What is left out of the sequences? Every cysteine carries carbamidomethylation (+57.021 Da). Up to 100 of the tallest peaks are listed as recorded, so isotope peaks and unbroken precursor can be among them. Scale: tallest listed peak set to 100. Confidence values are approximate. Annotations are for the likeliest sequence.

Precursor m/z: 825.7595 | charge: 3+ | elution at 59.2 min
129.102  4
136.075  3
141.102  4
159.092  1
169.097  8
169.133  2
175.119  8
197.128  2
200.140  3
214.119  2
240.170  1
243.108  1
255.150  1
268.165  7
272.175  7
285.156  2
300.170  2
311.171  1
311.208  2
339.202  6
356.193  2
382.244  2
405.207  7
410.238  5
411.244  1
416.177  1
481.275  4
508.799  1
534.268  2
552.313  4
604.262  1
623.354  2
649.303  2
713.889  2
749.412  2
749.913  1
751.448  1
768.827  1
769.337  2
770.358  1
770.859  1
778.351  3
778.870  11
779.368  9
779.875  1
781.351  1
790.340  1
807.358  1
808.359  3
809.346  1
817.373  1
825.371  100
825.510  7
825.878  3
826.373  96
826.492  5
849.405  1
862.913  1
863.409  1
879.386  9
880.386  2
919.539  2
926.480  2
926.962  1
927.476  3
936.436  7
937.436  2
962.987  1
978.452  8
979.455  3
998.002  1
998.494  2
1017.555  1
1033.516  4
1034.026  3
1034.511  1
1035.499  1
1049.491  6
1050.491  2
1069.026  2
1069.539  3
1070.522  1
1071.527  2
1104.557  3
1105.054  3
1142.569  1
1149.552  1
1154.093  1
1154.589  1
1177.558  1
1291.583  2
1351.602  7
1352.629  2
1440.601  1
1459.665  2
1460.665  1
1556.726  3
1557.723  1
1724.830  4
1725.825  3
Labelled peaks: y1 +R 175.119, y4 +EVM 534.268, y5 +D 649.303, y6 +E 778.351, y7 +T 879.386, y8 +V 978.452, y9 +A 1049.491, y10 +Q 1177.558, y11 +N 1291.583, y13 +PA 1459.665, y14 +P 1556.726, y14^2+ 778.870, y16 +PA 1724.830, y16^2+ 862.913, y17^2+ +K 926.962, y19^2+ +AA 998.002, y20^2+ +A 1033.516, y21^2+ +A 1069.026, y22^2+ +A 1104.557, y23^2+ +V 1154.093, b2 +AP 169.097, b3 +V 268.165, b4 +A 339.202, b5 +A 410.238, b6 +A 481.275, b7 +A 552.313, b8 +A 623.354, b9 +K 751.448, b11 +PA 919.539, b12^2+ +P 508.799, b16^2+ 713.889, b17^2+ +A 749.412, y14-17^2+ 770.358, b21-17^2+ 962.987, b24-17^2+ 1142.569, a2 141.102, a3 240.170, a4 311.208, a5 382.244, PV-28 internal 169.133, PV internal 197.128, AK internal 200.140, AAA internal 214.119, NQ internal 243.108, AAAA internal 285.156, b5 13C 411.244, b17^2+ 13C 749.913, y14-17^2+ 13C 770.859, y14^2+ 13C 779.368, y14^2+ 13C2 779.875, y16^2+ 13C 863.409, y7 13C 880.386, y8 13C 979.455, y20^2+ 13C 1034.026, y9 13C 1050.491, y22^2+ 13C 1105.054, y23^2+ 13C 1154.589, y13 13C 1460.665, y14 13C 1557.723, y16 13C 1725.825
Proposed peptide: APVAAAAAKPAPPANQAVTEDEVMR (very strong)
Modifications: none | Calculated mass: 2474.2588 Da | Error: -0.8 ppm | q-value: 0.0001 | Residues whose order the peaks leave open: A1-P2, P10-A11, P13-A14, E22-M24

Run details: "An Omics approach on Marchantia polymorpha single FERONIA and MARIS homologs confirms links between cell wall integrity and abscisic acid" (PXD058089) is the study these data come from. Source organism: Marchantia polymorpha. Recorded for this sample: run type: fraction series; material: thallus with rhizoids; pooled conditions: Tak-1, Tak-2, Mpfer-1, Mpmri-1; extract: strong cation exchange fractionation; fraction: SCX fraction 5. Proteins were cut into peptides with trypsin. The fragmentation method was HCD, and the measurements were made on Q Exactive Plus.